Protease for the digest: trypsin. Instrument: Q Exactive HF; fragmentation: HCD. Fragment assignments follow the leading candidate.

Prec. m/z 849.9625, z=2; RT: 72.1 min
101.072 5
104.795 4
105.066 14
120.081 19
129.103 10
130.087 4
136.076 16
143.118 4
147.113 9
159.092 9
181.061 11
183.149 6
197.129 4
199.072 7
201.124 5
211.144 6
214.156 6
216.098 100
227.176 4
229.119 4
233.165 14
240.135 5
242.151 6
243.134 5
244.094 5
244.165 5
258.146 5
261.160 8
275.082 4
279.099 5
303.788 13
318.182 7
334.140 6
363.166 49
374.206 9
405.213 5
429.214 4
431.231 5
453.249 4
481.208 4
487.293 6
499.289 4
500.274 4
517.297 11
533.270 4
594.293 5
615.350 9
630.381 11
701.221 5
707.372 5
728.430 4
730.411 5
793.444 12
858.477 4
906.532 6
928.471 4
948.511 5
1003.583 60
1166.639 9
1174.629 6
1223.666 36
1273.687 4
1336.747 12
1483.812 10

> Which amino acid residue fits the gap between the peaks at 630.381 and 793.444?
They sit 163.063 apart, and that matches tyrosine (Y) (residue mass 163.063).

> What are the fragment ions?
101.072 (immonium Q), 120.081 (immonium F), 129.103 (y1-18), 130.087 (y1-17), 136.076 (immonium Y), 147.113 (y1), 183.149 (internal-PI-28), 199.072 (b2-17), 211.144 (internal-PI), 214.156 (internal-LQ-28), 216.098 (b2), 233.165 (internal-FI-28), 242.151 (internal-LQ), 243.134 (internal-LE), 258.146 (y2-18), 261.160 (internal-FI), 318.182 (internal-FIG), 363.166 (b3), 374.206 (internal-YPI), 405.213 (internal-YLQ), 431.231 (internal-IGYP), 487.293 (internal-PIYL), 499.289 (y4-18), 500.274 (y4-17), 517.297 (y4), 533.270 (b5), 615.350 (internal-PIYLQ), 630.381 (y5), 728.430 (internal-PIYLQL), 793.444 (y6), 906.532 (y7), 1003.583 (y8), 1166.639 (y9), 1223.666 (y10), 1336.747 (y11), 1483.812 (y12)

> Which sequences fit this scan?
{"SQFIGYPIYLQLEK": 0.99}

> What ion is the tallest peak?
Peak m/z 216.098 -> b2: the first 2 residues (SQ), charge 1+.

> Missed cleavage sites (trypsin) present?
No missed cleavages.

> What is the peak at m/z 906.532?
m/z 906.532 represents y7, namely the last 7 residues (IYLQLEK), charge 1+.

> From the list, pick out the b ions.
b2, b3 and b5.